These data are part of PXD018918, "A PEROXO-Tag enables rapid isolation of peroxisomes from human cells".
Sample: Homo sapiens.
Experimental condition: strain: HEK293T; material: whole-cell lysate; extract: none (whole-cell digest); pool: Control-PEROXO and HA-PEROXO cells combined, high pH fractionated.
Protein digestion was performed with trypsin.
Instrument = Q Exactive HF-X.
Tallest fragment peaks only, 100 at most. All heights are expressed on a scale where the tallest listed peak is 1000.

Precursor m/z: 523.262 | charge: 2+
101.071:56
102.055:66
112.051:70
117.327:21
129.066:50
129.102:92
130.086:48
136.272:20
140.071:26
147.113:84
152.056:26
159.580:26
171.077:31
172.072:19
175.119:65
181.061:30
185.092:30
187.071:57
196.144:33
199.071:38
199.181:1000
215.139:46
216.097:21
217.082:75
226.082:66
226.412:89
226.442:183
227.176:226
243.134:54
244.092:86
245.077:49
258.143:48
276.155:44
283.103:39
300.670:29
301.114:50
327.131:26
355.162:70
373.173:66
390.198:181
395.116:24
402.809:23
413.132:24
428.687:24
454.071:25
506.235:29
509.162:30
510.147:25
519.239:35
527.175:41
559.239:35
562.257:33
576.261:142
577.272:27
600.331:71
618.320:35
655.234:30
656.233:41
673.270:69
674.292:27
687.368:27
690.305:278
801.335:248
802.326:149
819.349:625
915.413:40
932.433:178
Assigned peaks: 147.113 y1 | 276.155 y2 | 390.198 y3 | 519.239 y4 | 576.261 y5 | 690.305 y6 | 819.349 y7 | 932.433 y8 | 227.176 b2 | 129.102 y1-H2O | 130.086 y1-NH3 | 258.143 y2-H2O | 373.173 y3-NH3 | 559.239 y5-NH3 | 673.270 y6-NH3 | 801.335 y7-H2O | 802.326 y7-NH3 | 915.413 y8-NH3 | 199.181 a2 | 172.072 internal NG | 187.071 internal GE | 215.139 internal IE-CO | 216.097 internal EN-CO | 226.082 internal EN-H2O | 243.134 internal IE | 244.092 internal EN | 283.103 internal ENG-H2O | 301.114 internal ENG | 102.055 imm E
Match: IIENGENEK (confident)
Modifications: none
Intensity explained: 72%
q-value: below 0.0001
From protein: Oligoribonuclease, mitochondrial (REXO2, Q9Y3B8)
Location: 226-234
Taxon: Homo sapiens
Order not shown by the fragments: none